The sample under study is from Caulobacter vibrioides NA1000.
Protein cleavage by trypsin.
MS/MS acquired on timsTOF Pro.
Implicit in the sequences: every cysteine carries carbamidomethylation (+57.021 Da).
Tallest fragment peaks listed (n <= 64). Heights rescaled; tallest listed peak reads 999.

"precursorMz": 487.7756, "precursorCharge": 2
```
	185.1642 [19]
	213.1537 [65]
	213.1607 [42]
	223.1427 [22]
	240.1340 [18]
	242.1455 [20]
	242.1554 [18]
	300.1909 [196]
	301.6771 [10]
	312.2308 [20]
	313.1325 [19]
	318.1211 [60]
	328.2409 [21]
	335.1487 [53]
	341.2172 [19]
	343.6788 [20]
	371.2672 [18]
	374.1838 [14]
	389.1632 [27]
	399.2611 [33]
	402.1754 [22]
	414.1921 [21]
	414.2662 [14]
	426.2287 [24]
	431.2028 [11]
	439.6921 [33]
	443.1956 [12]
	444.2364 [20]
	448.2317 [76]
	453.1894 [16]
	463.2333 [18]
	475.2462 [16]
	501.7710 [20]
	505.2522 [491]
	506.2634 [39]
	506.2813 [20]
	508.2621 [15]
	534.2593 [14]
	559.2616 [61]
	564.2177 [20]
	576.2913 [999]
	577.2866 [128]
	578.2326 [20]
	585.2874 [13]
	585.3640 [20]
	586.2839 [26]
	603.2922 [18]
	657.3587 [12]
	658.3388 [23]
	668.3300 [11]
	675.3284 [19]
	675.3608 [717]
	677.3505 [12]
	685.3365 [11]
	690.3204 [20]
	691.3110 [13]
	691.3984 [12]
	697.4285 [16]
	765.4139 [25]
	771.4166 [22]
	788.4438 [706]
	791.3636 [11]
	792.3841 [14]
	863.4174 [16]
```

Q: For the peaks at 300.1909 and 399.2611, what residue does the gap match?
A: The gap equals 99.0702 and corresponds to valine (V), which has a residue mass of 99.0684.

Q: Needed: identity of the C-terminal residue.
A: R = arginine.

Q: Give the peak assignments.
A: 335.1487 is y2; 448.2317 is y3; 505.2522 is y4; 576.2913 is y5; 675.3608 is y6; 788.4438 is y7; 300.1909 is b3; 399.2611 is b4; 318.1211 is y2-NH3; 431.2028 is y3-NH3; 559.2616 is y5-NH3; 658.3388 is y6-NH3; 771.4166 is y7-NH3; 371.2672 is a4; 185.1642 is internal-VL-CO; 213.1607 is internal-VL; 341.2172 is internal-LVAG

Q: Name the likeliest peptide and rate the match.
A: SVLVAGLCR
Confidence: 99%

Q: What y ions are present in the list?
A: y2, y3, y4, y5, y6 and y7.

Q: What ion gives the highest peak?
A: Ion y5 is the peak at m/z 576.2913: the last 5 residues (AGLCR), charge 1+.

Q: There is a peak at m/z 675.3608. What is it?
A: The annotation at m/z 675.3608 is y6, which stands for the last 6 residues (VAGLCR), charge 1+.

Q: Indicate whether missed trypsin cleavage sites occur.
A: No site was missed.